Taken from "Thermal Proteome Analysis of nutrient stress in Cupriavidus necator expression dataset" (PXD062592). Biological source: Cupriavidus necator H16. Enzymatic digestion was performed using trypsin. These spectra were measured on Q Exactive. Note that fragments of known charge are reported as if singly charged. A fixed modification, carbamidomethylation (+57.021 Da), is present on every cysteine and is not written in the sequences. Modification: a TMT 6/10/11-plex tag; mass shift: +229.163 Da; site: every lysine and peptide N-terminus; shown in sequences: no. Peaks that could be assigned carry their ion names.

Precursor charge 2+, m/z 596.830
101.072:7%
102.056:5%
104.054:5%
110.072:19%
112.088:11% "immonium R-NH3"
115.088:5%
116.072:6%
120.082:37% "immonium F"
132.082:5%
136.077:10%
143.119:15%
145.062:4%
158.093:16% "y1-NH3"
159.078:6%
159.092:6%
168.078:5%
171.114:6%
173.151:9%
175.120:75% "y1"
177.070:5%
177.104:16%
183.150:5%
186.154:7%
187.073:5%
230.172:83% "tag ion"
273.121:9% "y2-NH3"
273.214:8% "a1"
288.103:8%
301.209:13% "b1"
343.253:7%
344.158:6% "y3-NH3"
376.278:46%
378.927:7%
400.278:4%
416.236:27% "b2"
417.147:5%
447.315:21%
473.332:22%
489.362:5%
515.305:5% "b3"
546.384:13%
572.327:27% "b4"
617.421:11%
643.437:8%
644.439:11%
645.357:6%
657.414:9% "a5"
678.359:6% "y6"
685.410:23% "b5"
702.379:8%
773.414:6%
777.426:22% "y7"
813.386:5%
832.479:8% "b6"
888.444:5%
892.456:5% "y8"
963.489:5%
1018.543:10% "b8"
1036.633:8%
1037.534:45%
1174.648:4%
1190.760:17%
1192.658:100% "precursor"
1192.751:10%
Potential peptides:
* ADVGIFADR, secure
Molecular formula: C50[13C]4H86N13[15N]O16 | Monoisotopic mass: 1191.6451 Da | Share of listed intensity explained: 53% | Backbone bonds with an ion: 7 of 8 | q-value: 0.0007 | From protein: LysR family transcriptional regulator (H16_A2387, Q0K939) | Location: 146-154 | Precursor neutral mass: 1191.645 Da | Residues whose order the peaks leave open: A7-D8